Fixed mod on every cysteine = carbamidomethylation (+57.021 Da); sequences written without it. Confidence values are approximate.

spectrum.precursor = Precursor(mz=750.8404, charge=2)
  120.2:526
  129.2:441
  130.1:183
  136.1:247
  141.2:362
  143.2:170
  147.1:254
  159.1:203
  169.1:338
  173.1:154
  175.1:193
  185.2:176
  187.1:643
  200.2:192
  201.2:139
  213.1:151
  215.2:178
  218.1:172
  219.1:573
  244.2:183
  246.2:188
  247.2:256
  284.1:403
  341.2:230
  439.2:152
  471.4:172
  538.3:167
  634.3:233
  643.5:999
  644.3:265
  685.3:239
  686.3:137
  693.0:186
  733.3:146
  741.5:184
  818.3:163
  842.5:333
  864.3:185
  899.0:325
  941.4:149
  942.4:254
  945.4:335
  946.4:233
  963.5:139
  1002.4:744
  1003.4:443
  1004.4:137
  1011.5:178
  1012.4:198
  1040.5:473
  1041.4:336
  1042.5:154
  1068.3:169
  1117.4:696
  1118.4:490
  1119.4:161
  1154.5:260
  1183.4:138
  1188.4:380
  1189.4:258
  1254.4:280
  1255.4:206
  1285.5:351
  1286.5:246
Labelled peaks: 147.1 y1, 864.3 y7, 1011.5 y8, 1068.3 y9, 1183.4 y10, 1254.4 y11, 247.2 b2, 129.2 y1-H2O, 219.1 a2, 1255.4 y11 M+1
Ranked matches:
  FVADGFLDEEACK, 85%
  other, 15%
Mods: only the fixed ones
Precursor error: +4.0 ppm
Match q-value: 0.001
Order not fixed by the main ion series: F1-V2, L7-C12

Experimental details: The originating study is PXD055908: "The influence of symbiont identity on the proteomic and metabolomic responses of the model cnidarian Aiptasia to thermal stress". Species of origin: Exaiptasia diaphana. Sample details: material: host tissue fraction (symbionts removed). The digesting enzyme was trypsin. The fragmentation method was HCD, and the measurements were made on Orbitrap Fusion Lumos. Fragment masses are of low resolution, good to about 0.5 m/z.